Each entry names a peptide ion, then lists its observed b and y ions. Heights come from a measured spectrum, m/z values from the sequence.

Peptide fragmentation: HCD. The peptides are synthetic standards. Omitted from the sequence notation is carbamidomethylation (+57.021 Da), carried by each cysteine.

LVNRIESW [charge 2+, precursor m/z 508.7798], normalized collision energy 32
205.097 / 910 <y1>
213.160 / 100 <b2>
242.156 / 40 <b4^2>
292.129 / 290 <y2>
483.304 / 150 <b4>
690.357 / 50 <y5>
725.430 / 450 <b6>
804.400 / 1000 <y6>
812.462 / 260 <b7>
903.468 / 330 <y7>

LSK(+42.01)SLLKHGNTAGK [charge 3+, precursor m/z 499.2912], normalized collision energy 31
147.113 / 50 <y1>
201.123 / 100 <b2>
204.134 / 100 <y2>
275.171 / 40 <y3>
342.675 / 160 <y7^2>
371.229 / 50 <b3>
376.219 / 30 <y4>
406.722 / 30 <y8^2>
458.261 / 40 <b4>
463.264 / 60 <y9^2>
490.262 / 20 <y5>
519.806 / 60 <y10^2>
547.283 / 180 <y6>
563.322 / 360 <y11^2>
571.345 / 20 <b5>
648.375 / 410 <y12^2>
675.380 / 20 <b13^2>
684.342 / 260 <y7>
691.891 / 1000 <y13^2>
812.437 / 110 <y8>
925.521 / 60 <y9>
1038.605 / 30 <y10>
1125.637 / 60 <y11>

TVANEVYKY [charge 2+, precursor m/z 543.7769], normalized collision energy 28
182.081 / 70 <y1>
201.123 / 440 <b2>
272.160 / 50 <b3>
310.176 / 180 <y2>
386.203 / 20 <b4>
473.239 / 170 <y3>
493.253 / 20 <y8^2>
515.246 / 30 <b5>
572.308 / 70 <y4>
614.314 / 20 <b6>
701.350 / 60 <y5>
777.378 / 20 <b7>
815.393 / 150 <y6>
886.430 / 1000 <y7>
985.499 / 30 <y8>

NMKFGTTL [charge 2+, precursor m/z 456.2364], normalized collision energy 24
132.102 / 548 <y1>
233.150 / 370 <y2>
246.091 / 219 <b2>
334.197 / 27 <y3>
374.186 / 14 <b3>
390.689 / 27 <b7^2>
399.215 / 82 <y7^2>
521.254 / 41 <b4>
538.287 / 192 <y5>
578.276 / 27 <b5>
666.382 / 1000 <y6>
679.323 / 178 <b6>
780.371 / 247 <b7>
797.423 / 151 <y7>

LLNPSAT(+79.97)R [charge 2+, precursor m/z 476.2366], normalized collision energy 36
175.119 / 500 <y1>
227.175 / 1000 <b2>
306.131 / 180 <y5^2>
341.218 / 100 <b3>
514.202 / 130 <y4>
611.255 / 490 <y5>
725.298 / 140 <y6>
838.382 / 50 <y7>

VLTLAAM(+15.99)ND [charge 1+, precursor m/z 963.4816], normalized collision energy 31
213.160 / 370 <b2>
248.088 / 400 <y2>
314.207 / 900 <b3>
395.123 / 1000 <y3>
427.292 / 280 <b4>
466.160 / 690 <y4>
498.329 / 430 <b5>
537.197 / 500 <y5>
569.366 / 410 <b6>
650.281 / 290 <y6>
751.329 / 200 <y7>
830.444 / 150 <b8>

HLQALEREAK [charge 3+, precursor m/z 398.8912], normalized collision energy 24
147.113 / 210 <y1>
190.108 / 20 <b3^2>
218.150 / 410 <y2>
225.627 / 10 <b4^2>
251.150 / 470 <b2>
252.150 / 100 <y4^2>
316.672 / 10 <y5^2>
373.214 / 30 <y6^2>
379.209 / 110 <b3>
408.732 / 70 <y7^2>
424.741 / 110 <b7^2>
450.246 / 340 <b4>
472.762 / 360 <y8^2>
489.262 / 1000 <b8^2>
503.294 / 60 <y4>
524.780 / 530 <b9^2>
529.304 / 650 <y9^2>
563.330 / 40 <b5>
632.336 / 170 <y5>
692.373 / 30 <b6>
745.420 / 80 <y6>
816.457 / 130 <y7>

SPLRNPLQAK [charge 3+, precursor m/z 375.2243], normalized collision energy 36
147.113 / 1000 <y1>
185.092 / 200 <b2>
218.150 / 790 <y2>
278.676 / 130 <y5^2>
284.664 / 70 <b5^2>
298.176 / 30 <b3>
346.208 / 420 <y3>
413.748 / 90 <y7^2>
454.277 / 280 <b4>
459.293 / 300 <y4>
470.290 / 490 <y8^2>
518.817 / 100 <y9^2>
556.345 / 230 <y5>
568.320 / 800 <b5>
670.388 / 40 <y6>
778.457 / 30 <b7>

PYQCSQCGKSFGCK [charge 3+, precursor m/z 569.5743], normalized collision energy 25
147.113 / 60 <y1>
261.123 / 330 <b2>
307.143 / 20 <y2>
364.165 / 50 <y3>
389.182 / 170 <b3>
392.195 / 20 <y7^2>
472.210 / 70 <y8^2>
511.233 / 40 <y4>
536.239 / 70 <y9^2>
549.213 / 40 <b4>
579.755 / 150 <y10^2>
598.265 / 160 <y5>
598.745 / 20 <b10^2>
636.245 / 20 <b5>
659.771 / 540 <y11^2>
723.800 / 1000 <y12^2>
726.360 / 20 <y6>
764.303 / 40 <b6>
783.382 / 80 <y7>
805.331 / 770 <y13^2>
924.334 / 10 <b7>
943.412 / 70 <y8>
981.355 / 10 <b8>
1158.503 / 20 <y10>

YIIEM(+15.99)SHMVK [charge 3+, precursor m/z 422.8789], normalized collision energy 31
147.113 / 850 <y1>
246.181 / 240 <y2>
277.155 / 360 <b2>
377.222 / 330 <y3>
439.199 / 360 <y7^2>
495.741 / 710 <y8^2>
514.281 / 130 <y4>
552.283 / 70 <y9^2>
601.313 / 380 <y5>
748.348 / 540 <y6>
877.391 / 1000 <y7>

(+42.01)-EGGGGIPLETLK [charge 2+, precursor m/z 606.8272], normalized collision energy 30
147.113 / 40 <y1>
260.197 / 20 <y2>
286.103 / 70 <b3>
343.125 / 150 <b4>
350.716 / 40 <y6^2>
361.245 / 60 <y3>
400.146 / 340 <b5>
407.258 / 10 <y7^2>
490.287 / 40 <y4>
513.230 / 30 <b6>
603.371 / 20 <y5>
700.424 / 1000 <y6>
813.508 / 40 <y7>
870.529 / 60 <y8>
927.551 / 80 <y9>
984.572 / 20 <y10>
1041.594 / 100 <y11>

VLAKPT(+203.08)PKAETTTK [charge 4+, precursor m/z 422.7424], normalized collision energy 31
147.113 / 530 <y1>
213.160 / 910 <b2>
248.160 / 340 <y2>
284.197 / 70 <b3>
349.208 / 90 <y3>
438.245 / 970 <y8^2>
450.256 / 310 <y4>
579.298 / 270 <y5>
638.835 / 50 <y10^2>
650.336 / 940 <y6>
778.430 / 140 <y7>
875.483 / 1000 <y8>